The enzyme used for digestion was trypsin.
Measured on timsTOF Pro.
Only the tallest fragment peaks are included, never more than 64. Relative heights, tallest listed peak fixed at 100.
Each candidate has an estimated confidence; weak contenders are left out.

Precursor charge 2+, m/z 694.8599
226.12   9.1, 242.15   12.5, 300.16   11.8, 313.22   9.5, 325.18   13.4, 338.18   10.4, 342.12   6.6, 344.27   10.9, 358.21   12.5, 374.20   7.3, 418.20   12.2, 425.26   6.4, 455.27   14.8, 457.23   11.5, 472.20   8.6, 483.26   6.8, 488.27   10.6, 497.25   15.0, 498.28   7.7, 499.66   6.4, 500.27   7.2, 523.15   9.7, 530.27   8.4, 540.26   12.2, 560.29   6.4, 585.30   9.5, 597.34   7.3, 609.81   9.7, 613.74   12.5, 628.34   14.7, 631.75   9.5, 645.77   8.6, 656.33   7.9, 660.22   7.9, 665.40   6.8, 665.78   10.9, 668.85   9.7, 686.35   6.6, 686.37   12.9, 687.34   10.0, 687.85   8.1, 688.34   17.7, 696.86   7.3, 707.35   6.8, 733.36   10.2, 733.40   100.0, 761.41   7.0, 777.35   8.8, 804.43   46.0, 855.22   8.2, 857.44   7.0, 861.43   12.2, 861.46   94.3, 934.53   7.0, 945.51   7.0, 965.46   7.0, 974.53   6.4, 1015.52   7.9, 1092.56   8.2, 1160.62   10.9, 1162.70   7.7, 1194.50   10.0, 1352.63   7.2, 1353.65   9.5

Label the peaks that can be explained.
338.18,y2+
733.40,y6+
804.43,y7+
861.46,y8+
974.53,y9+
1160.62,y11+
300.16,b3+
585.30,b6+
656.33,b7+
686.35,precursor-NH3++
226.12,internal GAP
242.15,internal IGA

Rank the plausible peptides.
VEAN[Deamidated]IGAPQVAYR (0.98)

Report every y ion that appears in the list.
y2, y6, y7, y8, y9 and y11.

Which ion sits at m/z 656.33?
At m/z 656.33 the ion is b7+, which denotes the first 7 residues (VEANIGA), charge 1+.